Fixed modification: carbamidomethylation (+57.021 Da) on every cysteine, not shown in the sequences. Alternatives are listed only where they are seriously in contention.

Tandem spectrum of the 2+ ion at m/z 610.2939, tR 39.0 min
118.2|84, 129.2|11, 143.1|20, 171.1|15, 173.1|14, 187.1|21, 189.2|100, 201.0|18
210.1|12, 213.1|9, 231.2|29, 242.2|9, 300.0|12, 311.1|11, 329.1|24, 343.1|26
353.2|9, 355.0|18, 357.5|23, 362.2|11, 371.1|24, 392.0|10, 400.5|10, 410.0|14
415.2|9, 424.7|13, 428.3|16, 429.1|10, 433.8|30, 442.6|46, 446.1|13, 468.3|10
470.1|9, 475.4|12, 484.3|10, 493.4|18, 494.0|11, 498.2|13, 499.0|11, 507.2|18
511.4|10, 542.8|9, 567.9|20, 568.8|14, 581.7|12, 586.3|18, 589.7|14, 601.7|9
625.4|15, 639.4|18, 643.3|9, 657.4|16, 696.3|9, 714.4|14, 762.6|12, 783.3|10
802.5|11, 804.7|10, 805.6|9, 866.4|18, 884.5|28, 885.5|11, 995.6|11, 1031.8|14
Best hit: LGAEAGSAGSTEAV (99%)
Molecular formula: C49H82N14O22 | Share of listed intensity explained: 39% | Bond coverage: 9 of 13 | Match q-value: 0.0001 | Protein: Accessory factor UbiK family protein (BK022_25400, A0A1S1P0E7) | Taxon: Methylorubrum extorquens
Peak identities: 118.2 (y(1)) | 143.1 (a(2)) | 171.1 (b(2)) | 189.2 (y(2)) | 242.2 (b(3)) | 353.2 (b(4)-H2O) | 371.1 (b(4)) | 442.6 (b(5)) | 586.3 (b(7)) | 639.4 (b(8)-H2O) | 657.4 (b(8)) | 696.3 (b(9)-H2O) | 714.4 (b(9)) | 783.3 (b(10)-H2O) | 884.5 (b(11)-H2O) | 885.5 (b(11)-H2O+i)

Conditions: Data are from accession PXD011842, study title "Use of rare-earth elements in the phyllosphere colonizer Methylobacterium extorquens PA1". Sample: Methylorubrum extorquens PA1. Proteolysis: trypsin. MS instrument: Orbitrap Fusion | fragmentation: HCD. The fragment scans are low resolution (about ±0.5 m/z).